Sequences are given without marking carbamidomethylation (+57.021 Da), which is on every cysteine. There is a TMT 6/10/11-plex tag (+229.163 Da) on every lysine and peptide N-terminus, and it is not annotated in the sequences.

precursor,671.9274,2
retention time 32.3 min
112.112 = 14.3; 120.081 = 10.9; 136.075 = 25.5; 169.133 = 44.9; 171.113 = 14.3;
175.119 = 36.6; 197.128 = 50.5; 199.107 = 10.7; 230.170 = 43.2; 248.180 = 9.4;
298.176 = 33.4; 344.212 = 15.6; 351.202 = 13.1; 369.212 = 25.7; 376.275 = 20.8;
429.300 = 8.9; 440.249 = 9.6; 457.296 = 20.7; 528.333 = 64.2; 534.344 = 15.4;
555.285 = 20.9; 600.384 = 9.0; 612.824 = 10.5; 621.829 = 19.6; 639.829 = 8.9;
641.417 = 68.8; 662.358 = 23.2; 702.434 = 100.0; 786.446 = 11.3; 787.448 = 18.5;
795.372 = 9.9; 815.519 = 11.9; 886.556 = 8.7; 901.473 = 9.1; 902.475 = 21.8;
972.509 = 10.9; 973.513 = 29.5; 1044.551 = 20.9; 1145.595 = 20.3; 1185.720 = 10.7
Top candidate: NLAIPAGTK (prob. 99%)
Modified residues: only the fixed ones | Molecular formula: C55[13C]8H109N13[15N]2O16 | Precursor mass error: +1.2 ppm | Cleavages seen: 6 of 8 | Cleavage: one end was not made by the enzyme | Order not shown by the fragments: P5-A6, G7-T8
Peak identities:
y1: 376.275
y3: 534.344
y5: 702.434
y6: 815.519
y7: 886.556
b1: 344.212
b2: 457.296
b3: 528.333
b4: 641.417
a2: 429.300
cleaved tag: 230.170

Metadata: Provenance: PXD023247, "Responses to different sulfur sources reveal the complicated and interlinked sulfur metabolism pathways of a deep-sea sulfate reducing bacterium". Source organism: Oceanidesulfovibrio marinus. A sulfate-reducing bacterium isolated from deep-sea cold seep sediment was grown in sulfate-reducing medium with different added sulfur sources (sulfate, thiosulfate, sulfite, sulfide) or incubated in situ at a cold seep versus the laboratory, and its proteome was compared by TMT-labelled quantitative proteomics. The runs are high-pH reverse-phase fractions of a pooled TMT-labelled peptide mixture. Experimental condition: run type: fraction series; strain: CS1; material: cells. Proteins were proteolysed with trypsin. Acquisition: HCD on Q Exactive Plus.